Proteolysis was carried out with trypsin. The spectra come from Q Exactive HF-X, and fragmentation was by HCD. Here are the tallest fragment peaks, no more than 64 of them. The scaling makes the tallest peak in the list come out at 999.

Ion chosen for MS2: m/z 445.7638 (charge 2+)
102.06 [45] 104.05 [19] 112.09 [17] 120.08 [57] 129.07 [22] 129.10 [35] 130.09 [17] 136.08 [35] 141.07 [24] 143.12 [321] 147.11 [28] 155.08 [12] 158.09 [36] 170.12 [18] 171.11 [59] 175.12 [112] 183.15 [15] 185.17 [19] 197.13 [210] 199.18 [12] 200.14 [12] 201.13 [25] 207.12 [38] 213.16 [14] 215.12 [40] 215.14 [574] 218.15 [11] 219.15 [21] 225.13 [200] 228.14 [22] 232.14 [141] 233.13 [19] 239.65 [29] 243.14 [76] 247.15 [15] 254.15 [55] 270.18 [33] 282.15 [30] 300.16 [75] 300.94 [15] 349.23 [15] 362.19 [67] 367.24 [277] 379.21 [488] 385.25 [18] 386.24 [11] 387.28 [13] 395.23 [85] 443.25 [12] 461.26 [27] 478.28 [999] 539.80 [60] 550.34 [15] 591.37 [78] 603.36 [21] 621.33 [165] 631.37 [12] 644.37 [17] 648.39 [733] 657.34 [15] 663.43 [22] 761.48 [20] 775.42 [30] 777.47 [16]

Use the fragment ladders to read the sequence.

Charge 2+ and m/z 445.7638 put the neutral mass of the precursor at 889.513 Da.

y-ion series, C-terminus onward, starting at 19.018 (water plus a proton):
y1 175.12: +156.10 = R
y2 232.14: +57.02 = G
y3 379.21: +147.07 = F
y4 478.28: +99.07 = V
y5 591.37: +113.09 = L/I
y6 648.39: +57.02 = G
y7 761.48: +113.09 = L/I
Last y -> MH+ (whole peptide): 129.04 = E

b series (read from the N-terminus; start 1.007, a proton):
b2 243.14: +242.13 = a gap (could be E + L/I, or K + N, in either order)
b3 300.16: +57.02 = G

The sequence assigned to this spectrum is ELGIVFGR, and its computed mass is 889.502 Da. The masses do not tell L from I, so that choice is not read from the ladders.

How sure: secure
What each peak is: 102.06 a1, 112.09 immonium R-NH3, 120.08 immonium F, 143.12 int LG-CO, 158.09 y1-NH3, 171.11 int LG, 175.12 y1, 185.17 int IV-CO, 213.16 int IV, 215.12 y2-NH3, 215.14 a2, 219.15 int VF-CO, 225.13 b2-H2O, 232.14 y2, 239.65 y4^2, 243.14 b2, 247.15 int VF, 270.18 int GIV, 282.15 b3-H2O, 300.16 b3, 362.19 y3-NH3, 379.21 y3, 395.23 b4-H2O, 461.26 y4-NH3, 478.28 y4, 591.37 y5, 631.37 y6-NH3, 648.39 y6, 761.48 y7